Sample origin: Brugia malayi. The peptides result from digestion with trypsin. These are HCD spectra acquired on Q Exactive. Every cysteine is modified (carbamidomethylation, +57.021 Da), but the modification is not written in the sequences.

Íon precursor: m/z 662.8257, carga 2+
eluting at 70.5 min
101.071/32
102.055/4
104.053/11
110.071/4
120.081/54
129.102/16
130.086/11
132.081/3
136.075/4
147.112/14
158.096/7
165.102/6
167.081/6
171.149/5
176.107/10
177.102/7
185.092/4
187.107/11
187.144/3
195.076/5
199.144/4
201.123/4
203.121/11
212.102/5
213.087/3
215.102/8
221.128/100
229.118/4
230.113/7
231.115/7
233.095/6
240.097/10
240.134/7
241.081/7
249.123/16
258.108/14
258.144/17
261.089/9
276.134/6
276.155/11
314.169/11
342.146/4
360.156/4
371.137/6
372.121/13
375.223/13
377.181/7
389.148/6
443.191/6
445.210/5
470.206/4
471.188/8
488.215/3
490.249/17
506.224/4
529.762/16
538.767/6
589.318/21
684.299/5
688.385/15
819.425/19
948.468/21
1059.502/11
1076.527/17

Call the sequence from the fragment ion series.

The uncharged mass of the precursor at m/z 662.8257 (2+) is 1323.637 Da.

Reading from the C-terminal end, the y series starts at water plus a proton (19.018):
y1 147.112: +128.094 = K
y2 276.155: +129.043 = E
y3 375.223: +99.068 = V
y4 490.249: +115.026 = D
y5 589.318: +99.069 = V
y6 688.385: +99.067 = V
y7 819.425: +131.040 = M
y8 948.468: +129.043 = E
y9 1076.527: +128.059 = Q
From the final y ion to the whole peptide (MH+): 248.12 = a gap, perhaps F + T

b ions: N-terminus first, starting mass one proton (1.007):
b2 249.123: +248.116 = a gap, perhaps F + T
b3 377.181: +128.058 = Q
b4 506.224: +129.043 = E

Combined: [gap 248.116]QEMVVDVEK. These steps give only the mass of each gap.

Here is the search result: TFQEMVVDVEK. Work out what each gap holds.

248.116 = TF (calculated 248.116)
Peptide mass: 1323.638 Da (calculated).

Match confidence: secure
Fragment matches: 101.071 (immonium Q), 102.055 (immonium E), 104.053 (immonium M), 120.081 (immonium F), 129.102 (y1-H2O), 130.086 (y1-NH3), 147.112 (y1), 171.149 (int(VV-CO)), 187.107 (int(VD-CO)), 199.144 (int(VV)), 201.123 (int(VE-CO)), 215.102 (int(VD)), 221.128 (a2), 229.118 (int(VE)), 230.113 (int(QE-CO)), 231.115 (b2-H2O), 233.095 (int(EM-CO)), 240.097 (int(QE-H2O)), 249.123 (b2), 258.108 (int(QE)), 258.144 (y2-H2O), 261.089 (int(EM)), 276.134 (int(FQ)), 276.155 (y2), 314.169 (int(VVD)), 360.156 (b3-NH3), 371.137 (int(QEM-H2O)), 375.223 (y3), 377.181 (b3), 389.148 (int(QEM)), 445.210 (int(MVVD)), 488.215 (b4-H2O), 490.249 (y4), 506.224 (b4), 529.762 (y9-H2O^2), 538.767 (y9^2), 589.318 (y5), 688.385 (y6), 819.425 (y7), 948.468 (y8), 1059.502 (y9-NH3), 1076.527 (y9)